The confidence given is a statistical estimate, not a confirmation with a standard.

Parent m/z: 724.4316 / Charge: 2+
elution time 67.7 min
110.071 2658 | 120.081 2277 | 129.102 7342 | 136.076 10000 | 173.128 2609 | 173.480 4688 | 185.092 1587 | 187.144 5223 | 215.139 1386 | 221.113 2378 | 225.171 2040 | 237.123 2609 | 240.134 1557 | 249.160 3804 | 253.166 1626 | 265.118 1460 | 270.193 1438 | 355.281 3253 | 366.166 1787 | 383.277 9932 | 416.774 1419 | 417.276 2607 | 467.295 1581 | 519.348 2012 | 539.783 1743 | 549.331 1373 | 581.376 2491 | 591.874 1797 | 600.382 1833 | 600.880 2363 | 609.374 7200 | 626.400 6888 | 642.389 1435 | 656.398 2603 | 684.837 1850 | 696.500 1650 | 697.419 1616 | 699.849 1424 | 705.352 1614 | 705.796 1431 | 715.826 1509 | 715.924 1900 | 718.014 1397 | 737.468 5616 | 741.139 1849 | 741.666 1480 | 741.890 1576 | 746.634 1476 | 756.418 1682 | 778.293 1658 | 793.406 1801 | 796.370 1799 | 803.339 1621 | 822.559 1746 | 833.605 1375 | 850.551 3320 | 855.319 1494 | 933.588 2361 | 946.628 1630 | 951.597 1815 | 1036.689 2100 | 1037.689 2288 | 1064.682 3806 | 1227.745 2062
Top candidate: RLLPEKLTIYTT - 0.99
Modifications: none | Elemental formula: C67H114N16O19 | Share of listed intensity explained: 42% | Bond coverage: 8 of 11 | Protein match: Nuclear cap-binding protein subunit 1 (NCBP1, Q09161) | Position in protein: 77-88 | Residues the ladder does not order: R1-L2, P4-E5
Fragment matches: 136.076: immonium Y | 221.113: y2+ | 253.166: b2-NH3+ | 270.193: b2+ | 355.281: a3+ | 366.166: y3-H2O+ | 383.277: b3+ | 416.774: b7-H2O++ | 467.295: b8-H2O++ | 581.376: a5+ | 609.374: b5+ | 715.924: prec-NH3++ | 737.468: b6+ | 822.559: a7+ | 850.551: b7+ | 933.588: b8-H2O+ | 951.597: b8+ | 1036.689: a9+ | 1037.689: a9+ M+1 | 1064.682: b9+ | 1227.745: b10+

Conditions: Organism: Homo sapiens. Conditions of this sample: run type: fraction series; strain: SK-N-MC expressing HLA-A*02:01; material: cells; health: Ewing sarcoma; treatment: interferon gamma; dose: 100 IU/mL; time: 24 h; extract: HLA class I peptides (bb7.2 immunoprecipitation); fraction: 3. Digestion protocol: none (no protease). The fragmentation method was HCD, and the measurements were made on Orbitrap Fusion.